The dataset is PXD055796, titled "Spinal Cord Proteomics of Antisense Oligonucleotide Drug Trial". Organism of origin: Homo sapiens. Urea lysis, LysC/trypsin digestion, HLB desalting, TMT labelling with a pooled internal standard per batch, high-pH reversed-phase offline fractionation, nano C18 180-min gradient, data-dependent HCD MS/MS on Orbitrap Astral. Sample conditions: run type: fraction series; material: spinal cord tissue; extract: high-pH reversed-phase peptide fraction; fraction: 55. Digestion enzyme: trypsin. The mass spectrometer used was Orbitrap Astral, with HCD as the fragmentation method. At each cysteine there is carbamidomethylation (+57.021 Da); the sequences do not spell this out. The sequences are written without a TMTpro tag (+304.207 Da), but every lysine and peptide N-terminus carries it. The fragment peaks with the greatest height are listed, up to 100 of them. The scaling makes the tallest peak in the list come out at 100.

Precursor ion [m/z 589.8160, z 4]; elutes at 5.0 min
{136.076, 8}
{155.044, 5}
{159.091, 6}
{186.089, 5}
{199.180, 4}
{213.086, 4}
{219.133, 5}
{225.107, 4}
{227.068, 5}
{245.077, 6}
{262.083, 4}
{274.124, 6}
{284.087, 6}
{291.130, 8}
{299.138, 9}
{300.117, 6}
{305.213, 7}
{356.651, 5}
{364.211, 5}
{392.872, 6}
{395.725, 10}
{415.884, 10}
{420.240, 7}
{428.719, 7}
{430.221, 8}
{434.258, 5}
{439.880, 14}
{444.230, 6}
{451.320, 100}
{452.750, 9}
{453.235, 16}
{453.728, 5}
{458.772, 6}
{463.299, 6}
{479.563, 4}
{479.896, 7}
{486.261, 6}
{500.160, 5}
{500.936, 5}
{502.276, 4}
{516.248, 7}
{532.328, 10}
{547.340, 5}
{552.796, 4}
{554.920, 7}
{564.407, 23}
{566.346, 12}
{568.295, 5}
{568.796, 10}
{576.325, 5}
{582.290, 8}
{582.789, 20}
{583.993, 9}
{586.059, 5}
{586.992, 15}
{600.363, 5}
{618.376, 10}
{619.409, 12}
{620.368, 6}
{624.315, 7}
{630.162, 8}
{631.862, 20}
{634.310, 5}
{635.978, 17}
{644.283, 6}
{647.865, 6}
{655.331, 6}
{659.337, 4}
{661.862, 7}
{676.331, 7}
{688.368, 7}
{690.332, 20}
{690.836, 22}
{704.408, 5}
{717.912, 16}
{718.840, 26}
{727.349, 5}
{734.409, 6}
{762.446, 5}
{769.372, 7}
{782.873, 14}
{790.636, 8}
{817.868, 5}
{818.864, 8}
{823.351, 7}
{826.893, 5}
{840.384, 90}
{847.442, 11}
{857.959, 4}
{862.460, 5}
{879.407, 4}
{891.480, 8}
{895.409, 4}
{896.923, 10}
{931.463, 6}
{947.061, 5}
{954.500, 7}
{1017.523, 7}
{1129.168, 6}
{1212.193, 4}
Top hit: DRVN(deam)DVCTNGQDLIK [0.85] or DRVNDVCTN(deam)GQDLIK [0.15]
The doubt is over which residue is modified.
Formula: C86[13C]14H168N24[15N]4O34S | Error: -0.0 ppm | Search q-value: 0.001 | Organism: Homo sapiens | Order not fixed by the main ion series: R2-N4, V6-C7, T8-N9
Peak annotations (top candidate):
451.32 → y(1)
840.38 → b(12)²⁺
718.84 → b(10)²⁺
564.41 → y(2)
690.84 → b(9)²⁺ M+1
690.33 → b(9)²⁺
582.79 → b(7)²⁺
453.24 → b(5)²⁺
782.87 → b(11)²⁺
896.92 → b(13)²⁺
395.73 → b(4)²⁺
420.24 → b(1)
305.21 → whole tag
624.32 → b(8)-H2O²⁺
444.23 → b(5)-H2O²⁺